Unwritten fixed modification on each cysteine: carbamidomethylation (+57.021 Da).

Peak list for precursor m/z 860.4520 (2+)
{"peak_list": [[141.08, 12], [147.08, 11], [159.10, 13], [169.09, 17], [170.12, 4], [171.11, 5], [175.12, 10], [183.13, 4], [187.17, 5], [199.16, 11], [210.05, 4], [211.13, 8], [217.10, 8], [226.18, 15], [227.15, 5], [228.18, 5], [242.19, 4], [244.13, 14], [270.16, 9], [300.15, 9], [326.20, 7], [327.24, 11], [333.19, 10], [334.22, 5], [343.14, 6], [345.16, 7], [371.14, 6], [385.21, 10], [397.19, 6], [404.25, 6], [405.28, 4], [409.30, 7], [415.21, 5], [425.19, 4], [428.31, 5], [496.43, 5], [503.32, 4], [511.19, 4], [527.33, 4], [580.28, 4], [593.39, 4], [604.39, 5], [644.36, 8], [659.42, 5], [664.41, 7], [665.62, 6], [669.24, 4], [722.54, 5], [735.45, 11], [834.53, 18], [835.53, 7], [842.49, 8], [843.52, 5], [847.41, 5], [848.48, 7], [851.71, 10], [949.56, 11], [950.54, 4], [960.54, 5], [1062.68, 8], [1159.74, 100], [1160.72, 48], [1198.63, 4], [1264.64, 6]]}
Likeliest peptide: ESTDKPLDVAAAIAYR 85%; or anything else 15%
Mods: none; Elemental formula: C75H122N20O26; Precursor mass error: +3.2 ppm; Matched intensity: 48%; Cleavages seen: 12 of 15; Stretches of unproven order: E1-S2, T3-D4, A14-Y15
Peak labels: y1 at 175.12; b2-H2O at 199.16; b2 at 217.10; b3-H2O at 300.15; y3 at 409.30; b4-H2O at 415.21; y5 at 593.39; y12^2+ at 644.36; y6 at 664.41; y7 at 735.45; y8 at 834.53; y8 13C at 835.53; precursor-H2O^2+ at 851.71; y9 at 949.56; y9 13C at 950.54; y10 at 1062.68; y11 at 1159.74; y11 13C at 1160.72; b12 at 1198.63

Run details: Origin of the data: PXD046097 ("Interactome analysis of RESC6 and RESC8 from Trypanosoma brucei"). The analysed material came from Trypanosoma brucei. Sample details: strain: procyclic form 29-13; material: mitochondrial extract; extract: streptavidin pulldown of biotinylated proteins; genotype: parental (no TurboID). The peptides result from digestion with trypsin. For these measurements the instrument was Orbitrap Fusion Lumos and fragmentation was done by HCD. Fragment masses are of low resolution, good to about 0.5 m/z.